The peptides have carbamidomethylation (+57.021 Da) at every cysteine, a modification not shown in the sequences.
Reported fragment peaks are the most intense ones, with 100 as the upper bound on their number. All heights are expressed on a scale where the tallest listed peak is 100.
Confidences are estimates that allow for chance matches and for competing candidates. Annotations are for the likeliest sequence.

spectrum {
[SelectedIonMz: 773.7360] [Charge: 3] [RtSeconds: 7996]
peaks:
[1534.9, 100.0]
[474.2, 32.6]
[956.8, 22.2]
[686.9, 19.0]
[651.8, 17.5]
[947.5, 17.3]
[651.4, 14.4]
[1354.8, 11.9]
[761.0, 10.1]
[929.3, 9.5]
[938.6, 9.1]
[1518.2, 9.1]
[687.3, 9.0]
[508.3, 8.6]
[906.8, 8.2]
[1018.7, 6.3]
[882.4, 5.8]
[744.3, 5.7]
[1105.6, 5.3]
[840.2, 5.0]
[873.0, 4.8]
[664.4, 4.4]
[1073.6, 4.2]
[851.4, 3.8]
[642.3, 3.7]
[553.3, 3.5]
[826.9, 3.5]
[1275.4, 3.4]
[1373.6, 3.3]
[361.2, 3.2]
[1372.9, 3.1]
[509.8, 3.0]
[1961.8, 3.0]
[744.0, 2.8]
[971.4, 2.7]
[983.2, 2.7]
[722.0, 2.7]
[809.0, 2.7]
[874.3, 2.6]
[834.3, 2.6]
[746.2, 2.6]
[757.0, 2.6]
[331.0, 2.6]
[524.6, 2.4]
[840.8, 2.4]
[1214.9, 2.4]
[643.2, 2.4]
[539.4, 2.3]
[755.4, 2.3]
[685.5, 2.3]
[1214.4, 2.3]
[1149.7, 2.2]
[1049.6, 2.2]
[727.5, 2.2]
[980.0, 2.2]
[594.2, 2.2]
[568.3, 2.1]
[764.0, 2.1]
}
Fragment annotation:
m/z 474.2: y8++
m/z 686.9: b14++
m/z 947.5: y8
m/z 651.4: y12++
m/z 1354.8: b14-H2O
m/z 938.6: y17++
m/z 508.3: y3
m/z 906.8: b19++
m/z 1018.7: b10
m/z 1105.6: y10
m/z 873.0: y16-H2O++
m/z 664.4: y5
m/z 553.3: y10++
m/z 361.2: y2
m/z 1372.9: b14
m/z 509.8: b10++
m/z 744.0: y14++
m/z 980.0: b20++
Possible sequences:
1. GATTILFEGKPVGTPDAGVFWR (confident)
Elemental formula: C108H163N27O30
Monoisotopic mass: 2318.2059 Da
Error: -8.5 ppm
Bond coverage: 8 of 21
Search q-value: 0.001
Measured neutral mass: 2318.186 Da
Order not shown by the fragments: G1-I5, L6-E8, G9-K10, P11-V12, G13-T14, P15-A17, G18-V19, W21-R22

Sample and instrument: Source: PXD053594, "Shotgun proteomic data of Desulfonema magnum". Sample source (organism): Desulfonema magnum str. Montpellier. The study asks how the sulfate-reducing Desulfobacteraceae family achieves its broad substrate range, using proteogenomics of six representative species grown on many substrates. This dataset holds shotgun proteomes of Desulfonema magnum cells grown with different single organic substrates (aliphatic acids and aromatic compounds), one run per substrate here. The sample: material: cells; medium: succinate; extract: whole-cell lysate, in-solution tryptic digest (shotgun). Proteins were subjected to digestion with trypsin. The instrument was Bruker Daltonics amaZon series. Low-resolution MS/MS; allow 0.5 m/z on fragment masses.